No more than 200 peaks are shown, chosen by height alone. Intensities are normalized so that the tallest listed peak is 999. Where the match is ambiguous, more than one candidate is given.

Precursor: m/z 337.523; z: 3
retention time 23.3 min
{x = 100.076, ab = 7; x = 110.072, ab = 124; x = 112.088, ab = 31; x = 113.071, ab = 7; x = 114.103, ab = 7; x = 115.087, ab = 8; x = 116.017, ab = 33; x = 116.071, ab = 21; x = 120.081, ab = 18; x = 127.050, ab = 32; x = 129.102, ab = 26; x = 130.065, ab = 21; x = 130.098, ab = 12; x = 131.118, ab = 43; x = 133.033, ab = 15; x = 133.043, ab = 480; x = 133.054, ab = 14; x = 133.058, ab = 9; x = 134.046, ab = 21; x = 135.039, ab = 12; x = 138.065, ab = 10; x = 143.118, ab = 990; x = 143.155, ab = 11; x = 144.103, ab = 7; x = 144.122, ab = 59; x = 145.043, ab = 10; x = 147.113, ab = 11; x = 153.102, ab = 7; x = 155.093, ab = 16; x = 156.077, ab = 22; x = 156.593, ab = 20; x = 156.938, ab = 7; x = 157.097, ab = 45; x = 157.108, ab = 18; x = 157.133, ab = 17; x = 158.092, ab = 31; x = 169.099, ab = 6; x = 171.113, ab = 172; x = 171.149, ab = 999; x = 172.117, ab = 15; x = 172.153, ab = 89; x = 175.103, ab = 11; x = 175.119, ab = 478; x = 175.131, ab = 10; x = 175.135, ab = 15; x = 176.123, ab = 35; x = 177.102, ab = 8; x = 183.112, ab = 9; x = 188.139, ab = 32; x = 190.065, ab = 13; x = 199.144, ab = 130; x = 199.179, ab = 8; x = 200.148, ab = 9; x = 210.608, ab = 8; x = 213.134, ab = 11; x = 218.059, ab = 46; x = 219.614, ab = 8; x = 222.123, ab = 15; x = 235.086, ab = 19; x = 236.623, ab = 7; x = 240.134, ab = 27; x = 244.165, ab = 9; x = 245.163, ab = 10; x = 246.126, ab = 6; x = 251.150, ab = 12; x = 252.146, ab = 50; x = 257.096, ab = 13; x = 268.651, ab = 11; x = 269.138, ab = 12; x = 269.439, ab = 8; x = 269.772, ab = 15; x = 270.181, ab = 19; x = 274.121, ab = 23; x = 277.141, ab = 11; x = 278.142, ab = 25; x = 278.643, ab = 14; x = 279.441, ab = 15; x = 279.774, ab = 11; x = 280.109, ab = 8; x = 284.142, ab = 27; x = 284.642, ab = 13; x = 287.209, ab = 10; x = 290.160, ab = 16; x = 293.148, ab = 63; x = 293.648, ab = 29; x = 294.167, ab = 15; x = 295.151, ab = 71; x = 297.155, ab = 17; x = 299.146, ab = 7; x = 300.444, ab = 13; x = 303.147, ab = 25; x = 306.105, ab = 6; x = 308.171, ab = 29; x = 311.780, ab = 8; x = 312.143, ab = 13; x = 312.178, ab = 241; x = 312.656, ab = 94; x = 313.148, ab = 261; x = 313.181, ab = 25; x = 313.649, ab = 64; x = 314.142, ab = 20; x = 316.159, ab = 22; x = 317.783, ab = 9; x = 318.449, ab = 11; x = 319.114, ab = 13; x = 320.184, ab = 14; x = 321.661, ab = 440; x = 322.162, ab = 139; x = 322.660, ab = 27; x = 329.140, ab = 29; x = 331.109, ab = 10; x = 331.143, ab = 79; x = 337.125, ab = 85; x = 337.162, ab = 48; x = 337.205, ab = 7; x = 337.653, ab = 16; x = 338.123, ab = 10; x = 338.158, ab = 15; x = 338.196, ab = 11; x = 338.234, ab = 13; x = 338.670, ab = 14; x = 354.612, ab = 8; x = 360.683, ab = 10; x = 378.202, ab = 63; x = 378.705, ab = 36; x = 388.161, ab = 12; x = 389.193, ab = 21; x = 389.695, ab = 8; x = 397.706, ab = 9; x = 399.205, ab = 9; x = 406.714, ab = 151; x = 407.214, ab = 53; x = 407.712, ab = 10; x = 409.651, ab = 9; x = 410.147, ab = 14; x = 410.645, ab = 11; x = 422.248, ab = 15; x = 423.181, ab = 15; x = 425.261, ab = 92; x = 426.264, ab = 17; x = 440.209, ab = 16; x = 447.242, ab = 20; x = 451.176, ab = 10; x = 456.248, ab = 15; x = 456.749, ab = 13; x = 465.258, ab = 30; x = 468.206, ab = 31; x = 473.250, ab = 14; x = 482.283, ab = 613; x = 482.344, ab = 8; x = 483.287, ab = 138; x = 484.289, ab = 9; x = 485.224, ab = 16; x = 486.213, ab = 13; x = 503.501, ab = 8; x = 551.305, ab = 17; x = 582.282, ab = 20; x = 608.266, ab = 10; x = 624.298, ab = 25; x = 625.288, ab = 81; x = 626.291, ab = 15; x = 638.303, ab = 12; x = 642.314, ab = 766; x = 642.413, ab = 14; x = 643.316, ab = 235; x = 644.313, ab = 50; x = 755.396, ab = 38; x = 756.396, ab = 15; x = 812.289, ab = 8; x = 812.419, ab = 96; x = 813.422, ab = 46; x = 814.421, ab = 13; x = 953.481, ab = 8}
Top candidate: VVGLC[+57.0215]GLHR (very high)
Chemical formula: C43H75N15O11S | Calculated mass: 1009.5491 Da
Peak identities: 171.149 a2+, 143.118 internal GL-CO, 642.314 y5+, 482.283 y4+, 133.043 imm(C(cam)), 175.119 y1+, 321.661 y5++, 313.148 y5-NH3++, 312.178 y2+, 643.316 y5+ isotope, 171.113 internal GL, 406.714 y7++, 322.162 y5++ isotope, 483.287 y4+ isotope, 199.144 b2+, 110.072 imm(H), 812.419 y7+, 425.261 y3+, 172.153 a2+ isotope, 625.288 y5-NH3+, 331.143 internal GLC[+57.0215], 295.151 y2-NH3+, 313.649 y5-NH3++ isotope, 378.202 y6++, 144.122 internal GL-CO isotope, 407.214 y7++ isotope, 813.422 y7+ isotope, 218.059 internal C[+57.0215]G, 157.097 internal VG, 755.396 y6+, 378.705 y6++ isotope, 176.123 y1+ isotope, 158.092 y1-NH3+, 112.088 imm(R-NH3), 468.206 internal C[+57.0215]GLH, 465.258 y4-NH3+, 308.171 internal GLH, 129.102 internal VG-CO, 313.181 y2+ isotope, 274.121 internal LC[+57.0215], 134.046 imm(C(cam)) isotope, 156.593 y2++, 270.181 internal VGL, 157.108 y1-H2O+, 426.264 y3+ isotope, 626.291 y5-NH3+ isotope, 172.117 internal GL isotope, 456.248 y8++, 756.396 y6+ isotope, 294.167 y2-H2O+, 190.065 internal C[+57.0215]G-CO, 456.749 y8++ isotope, 814.421 y7+ 2nd isotope, 251.150 internal LH, 213.134 y3++, 407.712 y7++ 2nd isotope, 200.148 b2+ isotope, 484.289 y4+ 2nd isotope, 246.126 internal LC[+57.0215]-CO

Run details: This one is from Salmo salar. Sample details: material: blood serum. The enzyme used for digestion was trypsin. MS/MS on Q Exactive, fragmentation by HCD.